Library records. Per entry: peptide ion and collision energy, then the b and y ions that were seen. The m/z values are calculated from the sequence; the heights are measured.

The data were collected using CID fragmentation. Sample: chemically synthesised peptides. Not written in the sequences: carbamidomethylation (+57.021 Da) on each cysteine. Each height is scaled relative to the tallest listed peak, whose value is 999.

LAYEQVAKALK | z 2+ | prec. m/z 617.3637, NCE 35
{185.128, 50} = b2
{260.197, 80} = y2
{331.234, 230} = y3
{348.192, 80} = b3
{379.250, 40} = y7(2+)
{443.771, 70} = y8(2+)
{452.250, 70} = b8(2+)
{459.329, 230} = y4
{477.234, 60} = b4
{487.769, 70} = b9(2+)
{525.303, 999} = y9(2+)
{530.366, 450} = y5
{544.311, 20} = b10(2+)
{560.822, 639} = y10(2+)
{605.293, 70} = b5
{629.434, 300} = y6
{704.361, 110} = b6
{757.493, 460} = y7
{775.398, 160} = b7
{886.536, 300} = y8
{903.493, 110} = b8
{974.531, 270} = b9
{1049.599, 280} = y9
{1087.615, 380} = b10
{1120.636, 30} = y10

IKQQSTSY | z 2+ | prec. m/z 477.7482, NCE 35
{182.081, 749} = y1
{242.186, 562} = b2
{269.113, 791} = y2
{343.695, 21} = b6(2+)
{370.245, 458} = b3
{387.211, 270} = b7(2+)
{421.206, 166} = y7(2+)
{457.193, 937} = y4
{498.303, 937} = b4
{585.336, 541} = b5
{686.383, 541} = b6
{713.310, 999} = y6
{773.415, 978} = b7
{841.405, 333} = y7

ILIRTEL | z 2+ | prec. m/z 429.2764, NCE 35
{132.102, 30} = y1
{227.175, 370} = b2
{316.192, 40} = y5(2+)
{340.259, 30} = b3
{362.192, 10} = y3
{363.729, 150} = b6(2+)
{372.734, 20} = y6(2+)
{496.361, 20} = b4
{518.293, 90} = y4
{597.408, 20} = b5
{631.377, 999} = y5
{726.451, 170} = b6
{744.461, 80} = y6